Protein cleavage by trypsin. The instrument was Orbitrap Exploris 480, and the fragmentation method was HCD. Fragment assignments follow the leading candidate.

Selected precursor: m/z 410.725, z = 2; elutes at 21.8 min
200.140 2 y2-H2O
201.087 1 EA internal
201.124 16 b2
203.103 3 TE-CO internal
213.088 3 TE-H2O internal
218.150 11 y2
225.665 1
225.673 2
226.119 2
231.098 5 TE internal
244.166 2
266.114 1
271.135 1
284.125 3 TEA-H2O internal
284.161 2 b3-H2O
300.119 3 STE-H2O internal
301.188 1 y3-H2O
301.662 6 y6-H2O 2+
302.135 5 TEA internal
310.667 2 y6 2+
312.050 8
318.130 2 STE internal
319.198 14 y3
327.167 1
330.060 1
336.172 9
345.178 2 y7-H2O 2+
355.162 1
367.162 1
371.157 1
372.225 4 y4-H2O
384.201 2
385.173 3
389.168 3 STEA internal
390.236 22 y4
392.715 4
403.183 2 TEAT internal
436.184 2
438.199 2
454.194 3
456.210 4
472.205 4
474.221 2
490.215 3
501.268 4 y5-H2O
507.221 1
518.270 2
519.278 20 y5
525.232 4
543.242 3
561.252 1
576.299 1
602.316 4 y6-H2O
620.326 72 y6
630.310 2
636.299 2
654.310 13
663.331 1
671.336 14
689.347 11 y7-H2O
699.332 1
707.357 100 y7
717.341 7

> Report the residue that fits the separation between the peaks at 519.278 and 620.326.
Observed difference: 101.048. Matching residue: threonine (T). Residue mass: 101.048.

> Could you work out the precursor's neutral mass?
With 1.00728 as the proton mass, (m/z − 1.00728) × 2 = 819.435 Da.

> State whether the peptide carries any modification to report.
No, none.

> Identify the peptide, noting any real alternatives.
LSTEATAK
Match probability: 0.99

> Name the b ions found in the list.
b2.